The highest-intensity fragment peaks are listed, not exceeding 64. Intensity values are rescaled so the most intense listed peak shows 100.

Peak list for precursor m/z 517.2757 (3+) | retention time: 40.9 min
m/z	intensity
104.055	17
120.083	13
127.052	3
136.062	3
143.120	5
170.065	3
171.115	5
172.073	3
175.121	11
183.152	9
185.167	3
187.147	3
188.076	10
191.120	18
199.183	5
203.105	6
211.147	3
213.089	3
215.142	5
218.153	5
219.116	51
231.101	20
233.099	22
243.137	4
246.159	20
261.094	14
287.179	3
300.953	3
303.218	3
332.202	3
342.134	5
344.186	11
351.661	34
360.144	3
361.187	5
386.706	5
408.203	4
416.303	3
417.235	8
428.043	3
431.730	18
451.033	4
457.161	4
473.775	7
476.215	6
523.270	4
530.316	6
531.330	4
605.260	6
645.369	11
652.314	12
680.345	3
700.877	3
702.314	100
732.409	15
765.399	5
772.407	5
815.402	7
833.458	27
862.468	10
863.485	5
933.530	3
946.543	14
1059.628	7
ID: METELLTSNDIKR
Confidence in the match: 99%
PTMs: none | Elemental formula: C64H112N18O24S | Calculated monoisotopic mass: 1548.7818 Da | Share of listed intensity explained: 28% | Backbone bonds with an ion: 9 of 12 | From protein: Threonylcarbamoyl-AMP synthase (KII88_08925, A0AB35G1F5) | Residues: 1-13 | Precursor neutral mass: 1548.805 Da
Assignments:
immonium M: 104.06
y1: 175.12
a2: 233.10
b2: 261.09
y2: 303.22
int(ETE-H2O): 342.13
int(TEL): 344.19
int(ETE): 360.14
y3: 416.30
y7^2: 417.24
y8^2: 473.78
y9^2: 530.32
y4: 531.33
y12-H2O^2: 700.88
y6: 732.41
y7: 833.46
y8: 946.54
y9: 1059.63
Probably mixed in: FAIPEDDAR, 2+, precursor 517.26. Ions: b2 219.12, y2 246.16, b3 332.20, y3 361.19, y4 476.22, y5 605.26, y6 702.31, y7 815.40

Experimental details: Conditions of this sample: material: bacterial cells; medium: meat simulation medium; time: exponential growth phase. Protease: trypsin. Setup: Q Exactive HF-X, HCD.